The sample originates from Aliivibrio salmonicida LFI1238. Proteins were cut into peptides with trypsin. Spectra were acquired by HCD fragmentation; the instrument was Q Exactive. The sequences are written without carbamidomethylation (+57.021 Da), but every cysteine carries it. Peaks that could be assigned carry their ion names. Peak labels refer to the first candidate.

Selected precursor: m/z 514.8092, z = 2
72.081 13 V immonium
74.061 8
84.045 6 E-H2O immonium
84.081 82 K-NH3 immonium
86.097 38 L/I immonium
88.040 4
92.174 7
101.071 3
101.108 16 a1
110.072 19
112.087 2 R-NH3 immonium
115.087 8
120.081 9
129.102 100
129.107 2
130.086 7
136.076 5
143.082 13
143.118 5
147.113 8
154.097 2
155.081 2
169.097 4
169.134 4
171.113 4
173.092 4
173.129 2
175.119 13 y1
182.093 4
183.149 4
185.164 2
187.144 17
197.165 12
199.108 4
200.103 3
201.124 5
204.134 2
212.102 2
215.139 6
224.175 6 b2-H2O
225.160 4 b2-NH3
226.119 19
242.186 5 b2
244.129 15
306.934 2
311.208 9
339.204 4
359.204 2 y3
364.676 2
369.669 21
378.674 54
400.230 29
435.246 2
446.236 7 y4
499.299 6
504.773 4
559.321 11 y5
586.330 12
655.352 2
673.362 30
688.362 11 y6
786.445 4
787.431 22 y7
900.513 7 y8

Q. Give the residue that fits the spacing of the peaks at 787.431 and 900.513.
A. The observed gap, 113.082, agrees with the residue mass of leucine or isoleucine (L/I), 113.084.

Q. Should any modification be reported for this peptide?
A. No, none to report.

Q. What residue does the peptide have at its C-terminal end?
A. R (arginine).

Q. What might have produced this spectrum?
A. KLVELSPSR [99%]
Probably mixed in: AATLSSVPAGR/2 at m/z 515.29, with b2 143.082, b3 244.129, y4 400.230, y5 499.299, y6 586.330, y7 673.362, y8 786.445